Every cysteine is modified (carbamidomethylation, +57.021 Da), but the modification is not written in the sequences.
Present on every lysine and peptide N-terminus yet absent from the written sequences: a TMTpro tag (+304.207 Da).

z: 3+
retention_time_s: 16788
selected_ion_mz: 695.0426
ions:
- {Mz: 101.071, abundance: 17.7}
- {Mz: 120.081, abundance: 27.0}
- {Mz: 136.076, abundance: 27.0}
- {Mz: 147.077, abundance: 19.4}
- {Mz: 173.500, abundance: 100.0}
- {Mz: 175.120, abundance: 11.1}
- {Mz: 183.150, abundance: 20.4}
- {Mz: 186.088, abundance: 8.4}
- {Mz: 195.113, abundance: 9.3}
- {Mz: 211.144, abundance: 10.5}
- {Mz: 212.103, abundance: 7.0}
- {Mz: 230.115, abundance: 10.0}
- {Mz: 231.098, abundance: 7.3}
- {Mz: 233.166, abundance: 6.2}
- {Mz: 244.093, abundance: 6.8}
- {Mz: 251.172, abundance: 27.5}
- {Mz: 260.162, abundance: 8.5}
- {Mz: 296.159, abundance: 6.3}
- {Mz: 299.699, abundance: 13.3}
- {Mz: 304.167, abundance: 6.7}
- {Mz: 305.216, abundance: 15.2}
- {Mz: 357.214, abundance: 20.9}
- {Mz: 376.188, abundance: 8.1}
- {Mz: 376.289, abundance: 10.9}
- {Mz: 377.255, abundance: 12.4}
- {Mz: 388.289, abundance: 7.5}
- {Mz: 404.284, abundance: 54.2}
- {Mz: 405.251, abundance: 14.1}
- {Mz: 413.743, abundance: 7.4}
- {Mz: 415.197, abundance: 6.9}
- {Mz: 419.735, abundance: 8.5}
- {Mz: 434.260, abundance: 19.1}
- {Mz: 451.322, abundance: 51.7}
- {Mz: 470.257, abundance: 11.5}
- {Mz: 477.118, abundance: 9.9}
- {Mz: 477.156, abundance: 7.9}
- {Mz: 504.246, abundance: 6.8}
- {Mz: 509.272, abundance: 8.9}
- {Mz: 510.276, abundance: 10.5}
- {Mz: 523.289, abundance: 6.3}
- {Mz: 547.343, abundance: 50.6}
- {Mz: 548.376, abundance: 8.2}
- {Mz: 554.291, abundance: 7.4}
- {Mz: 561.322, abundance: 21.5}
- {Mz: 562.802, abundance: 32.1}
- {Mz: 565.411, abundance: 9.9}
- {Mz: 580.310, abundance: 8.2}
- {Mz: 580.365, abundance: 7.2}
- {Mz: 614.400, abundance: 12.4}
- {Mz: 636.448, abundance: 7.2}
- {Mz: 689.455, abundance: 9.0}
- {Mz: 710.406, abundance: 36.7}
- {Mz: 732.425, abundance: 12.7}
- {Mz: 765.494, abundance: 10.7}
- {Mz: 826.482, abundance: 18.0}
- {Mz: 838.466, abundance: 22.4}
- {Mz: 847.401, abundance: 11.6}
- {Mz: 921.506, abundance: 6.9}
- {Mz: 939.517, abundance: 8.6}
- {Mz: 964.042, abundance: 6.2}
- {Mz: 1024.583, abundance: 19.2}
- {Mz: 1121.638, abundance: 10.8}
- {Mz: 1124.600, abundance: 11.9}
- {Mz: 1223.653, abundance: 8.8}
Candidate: EIYQTQGVFLDQPLQ
ID confidence: near certain
Chemical formula: C89[13C]7H148N20[15N]2O29; Theoretical neutral mass: 2082.0958 Da; Precursor error: +4.9 ppm; Explained intensity: 33%; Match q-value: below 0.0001; Protein: Triacylglycerol hydrolase DDHD2 (Ddhd2, Q80Y98); Residues: 685-699; Species: Mus musculus; Measured neutral mass: 2082.106 Da; Residues the ladder does not order: Q6-G7, F9-Q12
Marked peaks:
y(1) 147.08
y(2) 260.16
y(3) 357.21
b(1) 434.26
b(2) 547.34
b(3) 710.41
b(4) 838.47
b(5) 939.52
b(7) 1124.60
b(8) 1223.65
b(5)-H2O 921.51
int GVF 304.17
int FLD 376.19
int QTQG 415.20
int FLDQ 504.25
immonium Q 101.07
immonium F 120.08
immonium Y 136.08
whole tag 305.22

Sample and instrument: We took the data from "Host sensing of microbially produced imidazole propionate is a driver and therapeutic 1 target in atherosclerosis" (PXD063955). The sample was prepared from Mus musculus. Cleaved with trypsin. Acquisition details: instrument Orbitrap Fusion, fragmentation HCD.